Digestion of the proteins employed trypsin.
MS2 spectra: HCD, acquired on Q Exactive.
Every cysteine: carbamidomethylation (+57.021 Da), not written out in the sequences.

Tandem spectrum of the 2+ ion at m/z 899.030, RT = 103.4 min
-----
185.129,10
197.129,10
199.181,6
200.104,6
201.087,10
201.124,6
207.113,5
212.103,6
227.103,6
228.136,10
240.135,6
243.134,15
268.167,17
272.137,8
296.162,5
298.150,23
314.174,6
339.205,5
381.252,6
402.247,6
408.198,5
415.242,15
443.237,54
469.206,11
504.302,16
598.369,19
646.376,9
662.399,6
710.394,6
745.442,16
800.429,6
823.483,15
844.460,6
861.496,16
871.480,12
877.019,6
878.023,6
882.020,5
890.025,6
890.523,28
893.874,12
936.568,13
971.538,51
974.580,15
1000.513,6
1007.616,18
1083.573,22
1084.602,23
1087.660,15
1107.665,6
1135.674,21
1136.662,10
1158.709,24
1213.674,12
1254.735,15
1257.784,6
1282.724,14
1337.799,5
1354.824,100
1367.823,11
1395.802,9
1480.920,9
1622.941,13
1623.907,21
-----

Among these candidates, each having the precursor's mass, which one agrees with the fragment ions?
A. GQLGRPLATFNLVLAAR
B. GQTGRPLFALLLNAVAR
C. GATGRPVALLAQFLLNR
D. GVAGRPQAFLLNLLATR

Answer: C
Matches among the b and y ions: 1 for A, 3 for B, 18 for C and 2 for D.

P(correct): 99%
Fragment annotation: 1354.82 y12, 443.24 b5, 890.52 prec-NH3++, 1158.71 y10, 1135.67 b12, 1007.62 b11, 268.17 internal-PVA, 504.30 b11++, 861.50 y7, 1254.74 a13, 974.58 y8, 823.48 b9, 415.24 a5, 1087.66 y9, 1282.72 b13, 1622.94 b16, 936.57 b10, 1367.82 a14, 228.14 internal-LN, 185.13 internal-AL, 197.13 internal-PV, 1395.80 b14, 272.14 y2-NH3, 710.39 b8, 402.25 y3, 662.40 y5, 890.03 prec-H2O++, 844.46 y7-NH3, 212.10 b3-H2O, 381.25 internal-PVAL, 1257.78 y11, 200.10 internal-AQ, 1107.67 a12, 1337.80 y12-NH3